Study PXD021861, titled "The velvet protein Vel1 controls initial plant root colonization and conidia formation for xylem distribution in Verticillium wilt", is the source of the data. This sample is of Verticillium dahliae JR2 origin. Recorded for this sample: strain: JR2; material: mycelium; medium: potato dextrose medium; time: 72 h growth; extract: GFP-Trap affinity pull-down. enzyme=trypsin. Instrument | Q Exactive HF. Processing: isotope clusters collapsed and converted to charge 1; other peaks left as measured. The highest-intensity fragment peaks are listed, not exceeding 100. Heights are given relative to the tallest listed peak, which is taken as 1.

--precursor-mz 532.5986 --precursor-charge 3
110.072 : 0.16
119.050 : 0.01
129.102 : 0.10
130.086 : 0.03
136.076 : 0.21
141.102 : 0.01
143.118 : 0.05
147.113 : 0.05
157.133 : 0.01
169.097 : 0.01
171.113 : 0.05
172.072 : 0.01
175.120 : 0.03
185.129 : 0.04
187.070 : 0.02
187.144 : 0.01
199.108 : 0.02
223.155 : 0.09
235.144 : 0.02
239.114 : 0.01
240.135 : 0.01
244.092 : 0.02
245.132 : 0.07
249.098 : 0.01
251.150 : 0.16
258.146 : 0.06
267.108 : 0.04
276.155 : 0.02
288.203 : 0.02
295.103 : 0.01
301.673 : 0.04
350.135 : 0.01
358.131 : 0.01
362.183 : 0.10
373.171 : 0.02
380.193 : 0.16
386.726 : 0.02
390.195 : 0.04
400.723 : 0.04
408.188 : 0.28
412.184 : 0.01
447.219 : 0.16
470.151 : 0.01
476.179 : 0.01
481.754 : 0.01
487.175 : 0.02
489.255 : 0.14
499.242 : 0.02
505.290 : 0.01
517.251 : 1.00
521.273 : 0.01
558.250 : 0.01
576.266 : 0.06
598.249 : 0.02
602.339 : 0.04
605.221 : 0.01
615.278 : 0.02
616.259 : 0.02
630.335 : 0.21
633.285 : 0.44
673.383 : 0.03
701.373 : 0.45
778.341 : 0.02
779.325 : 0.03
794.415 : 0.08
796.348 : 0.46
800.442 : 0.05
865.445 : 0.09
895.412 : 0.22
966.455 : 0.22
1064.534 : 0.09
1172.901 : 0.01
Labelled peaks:
  147.113 y1
  276.155 y2
  390.195 y3
  447.219 y4
  576.266 y5
  633.285 y6
  796.348 y7
  895.412 y8
  966.455 y9
  251.150 b2
  380.193 b3
  517.251 b4
  630.335 b5
  701.373 b6
  800.442 b7
  400.723 b7(2+)
  129.102 y1-18
  130.086 y1-17
  258.146 y2-18
  373.171 y3-17
  558.250 y5-18
  615.278 y6-18
  616.259 y6-17
  778.341 y7-18
  779.325 y7-17
  362.183 b3-18
  499.242 b4-18
  223.155 a2
  489.255 a4
  602.339 a5
  143.118 internal AV-28
  157.133 internal IA-28
  171.113 internal AV
  172.072 internal GN
  185.129 internal IA
  187.070 internal GE
  239.114 internal EH-28
  244.092 internal NE
  249.098 internal EH-18
  267.108 internal EH
  350.135 internal YGE
  110.072 imm. H
  136.076 imm. Y
Proposed peptide: HLEHIAVYGEGNEK
ID confidence: 0.99
Also possible: -
Elemental formula: C70H106N20O23; Precursor error: +0.0 ppm; Backbone bonds with an ion: 12 of 13; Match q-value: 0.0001; Residues the ladder does not order: H1-L2